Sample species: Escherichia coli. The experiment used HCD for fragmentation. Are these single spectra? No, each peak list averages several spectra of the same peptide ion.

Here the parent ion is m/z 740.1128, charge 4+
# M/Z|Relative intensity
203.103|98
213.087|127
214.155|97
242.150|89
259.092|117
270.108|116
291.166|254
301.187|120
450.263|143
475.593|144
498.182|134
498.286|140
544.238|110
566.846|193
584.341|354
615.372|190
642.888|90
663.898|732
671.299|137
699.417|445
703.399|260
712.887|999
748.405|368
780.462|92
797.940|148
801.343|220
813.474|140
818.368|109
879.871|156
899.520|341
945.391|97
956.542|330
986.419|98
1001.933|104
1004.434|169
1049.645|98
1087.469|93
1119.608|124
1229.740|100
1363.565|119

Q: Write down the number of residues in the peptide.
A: The peptide has 27 residues.

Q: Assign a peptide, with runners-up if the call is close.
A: QLAEDNFGETEEVAPPT(+79.97)LRPVPPVSGK, 99%

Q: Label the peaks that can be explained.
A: a(2) (214.155), b(2) (242.150), int EE (259.092), y(3) (291.166), y(13)+++ (475.593), y(11)-H3PO4++ (566.846), y(6) (584.341), y(12)-H3PO4++ (615.372), y(13)-H3PO4++ (663.898), b(6) (671.299), y(14)-H3PO4++ (699.417), y(13)++ (712.887), y(14)++ (748.405), y(8) (780.462), y(15)++ (797.940), b(7)-NH3 (801.343), y(16)-H3PO4++ (813.474), b(7) (818.368), b(9)-H2O (986.419), b(9) (1004.434), y(10) (1049.645), b(10)-H2O (1087.469), y(12)-H3PO4 (1229.740), b(12) (1363.565)

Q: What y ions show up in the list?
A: y3, y6, y8, y10, y13, y14 and y15.

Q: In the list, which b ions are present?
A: b2, b6, b7, b9 and b12.

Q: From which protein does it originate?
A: PEP-dependent dihydroxyacetone kinase, phosphoryl donor subunit DhaM (dhaM, P37349), residues 233 to 259.

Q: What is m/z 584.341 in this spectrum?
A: Ion y(6) is the peak at m/z 584.341: the last 6 residues (PPVSGK), charge 1+.